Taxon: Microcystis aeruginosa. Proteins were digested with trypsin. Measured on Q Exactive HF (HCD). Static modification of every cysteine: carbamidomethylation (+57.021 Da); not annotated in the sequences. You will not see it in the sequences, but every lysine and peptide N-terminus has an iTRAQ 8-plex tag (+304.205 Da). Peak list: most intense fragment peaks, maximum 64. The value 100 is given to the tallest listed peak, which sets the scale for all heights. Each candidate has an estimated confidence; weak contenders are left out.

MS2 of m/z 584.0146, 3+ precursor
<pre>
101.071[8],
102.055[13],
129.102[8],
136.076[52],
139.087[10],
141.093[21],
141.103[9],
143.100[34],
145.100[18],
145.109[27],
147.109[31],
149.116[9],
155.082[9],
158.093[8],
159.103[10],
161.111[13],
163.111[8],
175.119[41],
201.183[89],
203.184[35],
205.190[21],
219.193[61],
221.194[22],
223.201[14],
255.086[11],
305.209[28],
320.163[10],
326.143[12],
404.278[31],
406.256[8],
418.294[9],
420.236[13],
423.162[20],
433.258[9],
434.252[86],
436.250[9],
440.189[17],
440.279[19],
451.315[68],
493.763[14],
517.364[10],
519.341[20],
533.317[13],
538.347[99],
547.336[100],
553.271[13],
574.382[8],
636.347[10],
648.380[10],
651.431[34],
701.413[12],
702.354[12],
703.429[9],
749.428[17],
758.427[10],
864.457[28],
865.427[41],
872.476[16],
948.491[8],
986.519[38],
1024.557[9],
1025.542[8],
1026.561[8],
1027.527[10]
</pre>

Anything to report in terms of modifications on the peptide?
None to report.

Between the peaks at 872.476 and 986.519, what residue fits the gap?
Measured gap 114.043 versus residue mass 114.043: a match to asparagine (N).

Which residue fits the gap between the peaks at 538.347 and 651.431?
A gap of 113.084 fits leucine or isoleucine (L/I), residue mass 113.084.

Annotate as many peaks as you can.
E immonium 102.055, whole tag 305.209, internal PGGN 326.143, a_1 406.256, b_1 434.252, internal PGGNN 440.189, y_1 451.315, a_2 519.341, y_2 538.347, b_2 547.336, internal PGGNNL 553.271, y_3 651.431, b_4 701.413, b_5 758.427, b_6 872.476, b_7 986.519

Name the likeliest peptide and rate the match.
ELPGGNNLISK
Reliability: 99%

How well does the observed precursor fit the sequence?
The calculated m/z equals 584.0155; accordingly, the error equals -1.5 ppm.

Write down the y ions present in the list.
y1, y2 and y3.

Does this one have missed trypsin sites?
The peptide contains none.

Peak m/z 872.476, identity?
That's b_6 at m/z 872.476, in other words the first 6 residues (ELPGGN), charge 1+.